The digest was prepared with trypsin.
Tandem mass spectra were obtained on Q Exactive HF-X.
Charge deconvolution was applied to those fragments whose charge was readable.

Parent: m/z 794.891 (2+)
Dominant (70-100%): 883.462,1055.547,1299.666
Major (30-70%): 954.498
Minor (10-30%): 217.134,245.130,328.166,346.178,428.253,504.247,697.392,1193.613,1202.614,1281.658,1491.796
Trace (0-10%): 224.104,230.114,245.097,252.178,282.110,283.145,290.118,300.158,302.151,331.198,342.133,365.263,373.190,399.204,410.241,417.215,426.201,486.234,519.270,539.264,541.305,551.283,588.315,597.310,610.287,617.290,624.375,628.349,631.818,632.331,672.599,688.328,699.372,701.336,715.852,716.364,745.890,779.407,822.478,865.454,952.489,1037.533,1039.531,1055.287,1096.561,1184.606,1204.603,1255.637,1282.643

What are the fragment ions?
252.178  y2
541.305  y5
699.372  y7
883.462  y9
954.498  y10
1055.547  y11
1202.614  y12
1299.666  y13
715.852  y14^2+
290.118  b3
779.407  y8-17
865.454  y9-18
1037.533  y11-18
519.270  y11-18^2+
1184.606  y12-18
1281.658  y13-18
1282.643  y13-17
217.134  int(PF-28)
245.130  int(PF)
328.166  int(PFT-18)
346.178  int(PFT)
417.215  int(PFTA)
504.247  int(PFTAS)

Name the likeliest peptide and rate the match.
SAMPFTASPASSTTAR(+6.02) - 99%

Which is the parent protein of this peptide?
PDZ and LIM domain protein 1 (PDLIM1, O00151), residues 123 to 138.

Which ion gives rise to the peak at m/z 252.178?
m/z: 252.178 | Ion: y2 | Description: the last 2 residues (AR), charge 1+

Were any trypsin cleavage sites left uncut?
No.